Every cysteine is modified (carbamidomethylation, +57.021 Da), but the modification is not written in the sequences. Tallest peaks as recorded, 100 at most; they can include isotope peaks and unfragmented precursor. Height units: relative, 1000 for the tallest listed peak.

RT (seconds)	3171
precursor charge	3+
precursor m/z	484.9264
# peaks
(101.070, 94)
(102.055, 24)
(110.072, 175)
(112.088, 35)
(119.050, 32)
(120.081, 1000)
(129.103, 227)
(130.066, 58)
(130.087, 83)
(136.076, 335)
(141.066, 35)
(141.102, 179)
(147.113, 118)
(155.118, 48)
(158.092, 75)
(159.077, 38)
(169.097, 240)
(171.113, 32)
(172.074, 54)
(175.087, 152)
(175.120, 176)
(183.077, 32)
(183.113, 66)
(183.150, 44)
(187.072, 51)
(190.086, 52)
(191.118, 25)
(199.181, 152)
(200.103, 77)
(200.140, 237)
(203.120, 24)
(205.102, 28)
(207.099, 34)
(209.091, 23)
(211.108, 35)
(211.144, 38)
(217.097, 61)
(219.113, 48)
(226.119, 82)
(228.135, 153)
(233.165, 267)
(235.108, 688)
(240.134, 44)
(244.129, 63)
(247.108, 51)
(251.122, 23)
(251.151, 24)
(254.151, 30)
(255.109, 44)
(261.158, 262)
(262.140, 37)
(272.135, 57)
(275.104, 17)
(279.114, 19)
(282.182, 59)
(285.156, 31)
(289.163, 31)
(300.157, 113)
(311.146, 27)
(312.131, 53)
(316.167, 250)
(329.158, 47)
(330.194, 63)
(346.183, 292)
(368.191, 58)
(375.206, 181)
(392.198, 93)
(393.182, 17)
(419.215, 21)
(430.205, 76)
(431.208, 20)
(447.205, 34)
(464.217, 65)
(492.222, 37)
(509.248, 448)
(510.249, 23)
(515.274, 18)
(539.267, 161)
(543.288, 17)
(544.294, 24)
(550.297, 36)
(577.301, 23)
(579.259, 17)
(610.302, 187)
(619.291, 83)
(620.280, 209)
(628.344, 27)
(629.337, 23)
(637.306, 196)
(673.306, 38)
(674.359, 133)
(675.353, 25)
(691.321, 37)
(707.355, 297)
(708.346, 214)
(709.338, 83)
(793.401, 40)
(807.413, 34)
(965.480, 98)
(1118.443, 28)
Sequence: FINIGTVAQYGNR (high, 99%)
Calculated monoisotopic mass: 1451.7521 Da; Intensity explained: 42%; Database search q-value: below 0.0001; Order taken from the database: F1-I2, G5-T6
Matched peaks: 120.081 immonium F | 509.248 y4 | 136.076 immonium Y | 346.183 y3 | 233.165 a2 | 261.158 b2 | 708.346 y6 | 620.280 y5-NH3 | 637.306 y5 | 375.206 b3 | 175.120 y1 | 965.480 y9 | 101.070 immonium Q | 158.092 y1-NH3 | 272.135 y2-NH3 | 329.158 y3-NH3 | 492.222 y4-NH3 | 691.321 y6-NH3 | 112.088 immonium R-NH3 | 807.413 y7 | 289.163 y2 | 285.156 NIG internal | 628.344 b6-H2O | 510.249 y4 iso1 | 629.337 b6-NH3
Likely also present: IIGELIHPIAMDK [z=3] - 147.113 y1 | 262.140 y2 | 393.182 y3 | 464.217 y4 | 577.301 y5 | 674.359 y6

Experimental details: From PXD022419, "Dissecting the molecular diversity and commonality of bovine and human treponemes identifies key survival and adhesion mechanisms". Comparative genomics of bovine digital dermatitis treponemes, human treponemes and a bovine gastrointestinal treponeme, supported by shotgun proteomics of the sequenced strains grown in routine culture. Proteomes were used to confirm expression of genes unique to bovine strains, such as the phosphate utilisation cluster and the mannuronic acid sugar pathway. Conditions of this sample: material: cell pellet. Enzyme used for proteolysis: trypsin. Acquisition instrument: Q Exactive.